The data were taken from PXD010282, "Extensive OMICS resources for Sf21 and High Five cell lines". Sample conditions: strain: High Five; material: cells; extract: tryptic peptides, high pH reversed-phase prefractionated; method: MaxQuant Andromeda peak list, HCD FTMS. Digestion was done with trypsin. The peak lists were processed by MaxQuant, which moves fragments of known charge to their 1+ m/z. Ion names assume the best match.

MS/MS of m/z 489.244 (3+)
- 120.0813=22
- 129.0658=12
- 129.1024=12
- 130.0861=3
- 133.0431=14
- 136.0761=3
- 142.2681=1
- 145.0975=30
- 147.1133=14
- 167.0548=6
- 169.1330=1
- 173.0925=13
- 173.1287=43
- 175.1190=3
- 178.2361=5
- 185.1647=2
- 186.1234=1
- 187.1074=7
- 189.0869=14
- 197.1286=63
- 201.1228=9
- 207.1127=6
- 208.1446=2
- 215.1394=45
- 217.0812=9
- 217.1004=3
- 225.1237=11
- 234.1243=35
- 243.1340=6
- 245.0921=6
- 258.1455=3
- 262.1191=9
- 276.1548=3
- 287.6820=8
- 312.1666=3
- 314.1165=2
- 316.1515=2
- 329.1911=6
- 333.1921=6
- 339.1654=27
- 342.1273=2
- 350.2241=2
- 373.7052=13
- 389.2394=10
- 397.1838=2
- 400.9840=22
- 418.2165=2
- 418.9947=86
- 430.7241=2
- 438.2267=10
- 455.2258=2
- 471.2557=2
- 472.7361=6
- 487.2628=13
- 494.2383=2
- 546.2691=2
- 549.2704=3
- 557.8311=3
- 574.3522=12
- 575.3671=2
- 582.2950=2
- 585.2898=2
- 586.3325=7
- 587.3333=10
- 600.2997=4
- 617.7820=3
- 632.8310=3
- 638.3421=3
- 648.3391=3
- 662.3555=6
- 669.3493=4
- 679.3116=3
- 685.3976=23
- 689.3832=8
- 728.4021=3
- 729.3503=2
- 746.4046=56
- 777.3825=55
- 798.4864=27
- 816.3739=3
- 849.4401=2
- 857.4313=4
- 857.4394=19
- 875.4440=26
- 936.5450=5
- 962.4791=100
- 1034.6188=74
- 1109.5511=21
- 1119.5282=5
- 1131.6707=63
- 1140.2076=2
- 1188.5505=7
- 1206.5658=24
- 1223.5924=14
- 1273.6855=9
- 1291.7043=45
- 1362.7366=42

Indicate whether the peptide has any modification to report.
No reportable modification.

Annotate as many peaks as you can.
120.0813 F immonium; 129.1024 y(1)-18; 130.0861 y(1)-17; 147.1133 y(1); 215.1394 a(2); 225.1237 b(2)-18; 243.1340 b(2); 258.1455 y(2)-18; 276.1548 y(2); 287.6820 y(5)(2+); 339.1654 b(3)-18; 373.7052 y(7)(2+); 389.2394 y(3); 438.2267 y(8)(2+); 472.7361 y(9)-18(2+); 546.2691 y(10)-18(2+); 574.3522 y(5); 689.3832 y(6); 746.4046 y(7); 857.4394 y(8)-18; 875.4440 y(8); 962.4791 y(9); 1109.5511 y(10); 1206.5658 y(11)-17; 1223.5924 y(11)

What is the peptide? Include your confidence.
EINFSEGDGKLEK (confidence 99%)